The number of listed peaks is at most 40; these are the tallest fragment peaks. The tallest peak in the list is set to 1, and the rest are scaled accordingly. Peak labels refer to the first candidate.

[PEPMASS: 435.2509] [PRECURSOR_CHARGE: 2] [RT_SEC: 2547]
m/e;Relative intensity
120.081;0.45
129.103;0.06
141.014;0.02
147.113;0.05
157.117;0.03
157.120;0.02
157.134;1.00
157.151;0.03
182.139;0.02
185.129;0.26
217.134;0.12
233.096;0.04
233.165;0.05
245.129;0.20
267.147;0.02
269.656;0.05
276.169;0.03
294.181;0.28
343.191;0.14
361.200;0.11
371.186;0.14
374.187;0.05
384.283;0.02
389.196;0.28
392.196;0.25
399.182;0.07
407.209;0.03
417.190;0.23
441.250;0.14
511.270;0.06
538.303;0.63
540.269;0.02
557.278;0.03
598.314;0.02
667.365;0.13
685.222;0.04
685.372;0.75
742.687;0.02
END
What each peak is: [(147.11, "y1 +K"), (294.18, "y2 +F"), (441.25, "y3 +F"), (538.30, "y4 +P"), (269.66, "y4++"), (685.37, "y5 +F"), (343.19, "y5++"), (185.13, "b2 +AI"), (129.10, "y1-H2O"), (276.17, "y2-H2O"), (157.13, "a2"), (217.13, "internal-FP-CO"), (245.13, "internal-FP"), (392.20, "internal-FPF"), (120.08, "F immonium")]
First choice: AIFPFFK
How sure: secure
Other possibilities: -
Mods: none
Molecular formula: C47H64N8O8
Monoisotopic mass: 868.4847 Da
Intensity explained: 75%
Bond coverage: 5 of 6
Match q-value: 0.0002
Protein: asparagine synthase (glutamine-hydrolyzing) (Celly_2625, F0R9U7)
Residues: 161-167
Measured neutral mass: 868.487 Da

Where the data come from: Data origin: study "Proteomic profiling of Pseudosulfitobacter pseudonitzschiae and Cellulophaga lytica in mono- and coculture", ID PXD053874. Species listed for the study: Cellulophaga lytica and Pseudosulfitobacter pseudonitzschiae. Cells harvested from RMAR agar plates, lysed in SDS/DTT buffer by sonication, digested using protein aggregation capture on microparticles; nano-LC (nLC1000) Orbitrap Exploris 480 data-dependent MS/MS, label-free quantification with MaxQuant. Conditions of this sample: material: cells from agar colonies; medium: RMAR agar (1.2% agar). For digestion, trypsin was used. Fragmentation: HCD; instrument: Orbitrap Exploris 480.